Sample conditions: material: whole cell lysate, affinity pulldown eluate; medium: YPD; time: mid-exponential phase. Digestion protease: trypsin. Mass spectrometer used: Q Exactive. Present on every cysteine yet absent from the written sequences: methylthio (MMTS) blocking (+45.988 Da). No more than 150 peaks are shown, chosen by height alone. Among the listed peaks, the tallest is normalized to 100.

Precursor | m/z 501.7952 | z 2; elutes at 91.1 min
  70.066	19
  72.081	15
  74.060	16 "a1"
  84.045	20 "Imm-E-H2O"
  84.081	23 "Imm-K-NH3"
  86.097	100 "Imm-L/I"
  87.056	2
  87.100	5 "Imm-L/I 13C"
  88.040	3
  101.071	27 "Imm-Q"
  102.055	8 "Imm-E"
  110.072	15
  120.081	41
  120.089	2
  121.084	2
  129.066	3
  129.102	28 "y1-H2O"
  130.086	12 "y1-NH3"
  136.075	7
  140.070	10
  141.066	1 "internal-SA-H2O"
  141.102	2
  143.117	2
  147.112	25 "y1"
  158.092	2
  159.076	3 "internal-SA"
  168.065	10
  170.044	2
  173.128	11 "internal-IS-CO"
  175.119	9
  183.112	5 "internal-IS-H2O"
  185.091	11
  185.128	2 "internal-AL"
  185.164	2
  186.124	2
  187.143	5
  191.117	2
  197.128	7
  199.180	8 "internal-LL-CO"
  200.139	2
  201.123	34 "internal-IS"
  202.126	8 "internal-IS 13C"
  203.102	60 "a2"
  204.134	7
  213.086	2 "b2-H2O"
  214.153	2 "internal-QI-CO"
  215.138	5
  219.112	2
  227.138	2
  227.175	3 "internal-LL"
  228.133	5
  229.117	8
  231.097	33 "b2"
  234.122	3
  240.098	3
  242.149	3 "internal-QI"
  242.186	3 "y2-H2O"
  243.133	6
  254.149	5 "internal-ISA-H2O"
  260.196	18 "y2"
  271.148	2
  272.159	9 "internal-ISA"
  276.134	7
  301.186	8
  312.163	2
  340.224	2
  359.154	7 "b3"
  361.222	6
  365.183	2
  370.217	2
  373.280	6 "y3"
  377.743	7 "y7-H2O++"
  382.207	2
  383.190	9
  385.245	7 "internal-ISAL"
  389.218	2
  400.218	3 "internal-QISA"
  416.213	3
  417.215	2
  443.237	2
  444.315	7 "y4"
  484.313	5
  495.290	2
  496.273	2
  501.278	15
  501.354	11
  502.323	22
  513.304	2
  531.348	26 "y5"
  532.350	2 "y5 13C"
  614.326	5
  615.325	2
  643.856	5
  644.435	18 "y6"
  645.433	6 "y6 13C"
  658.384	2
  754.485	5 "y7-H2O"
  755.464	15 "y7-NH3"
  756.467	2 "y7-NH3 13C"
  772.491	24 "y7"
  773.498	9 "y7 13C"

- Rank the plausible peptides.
  #1 TEQISALLK | 99%

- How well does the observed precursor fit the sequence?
  Theory gives m/z 501.7951; the error is then +0.1 ppm.

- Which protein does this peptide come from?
  N-terminal acetyltransferase B complex subunit MDM20 (MDM20, Q12387), residues 637 to 645.

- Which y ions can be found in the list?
  y1, y2, y3, y4, y5, y6 and y7.

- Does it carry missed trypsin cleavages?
  None present.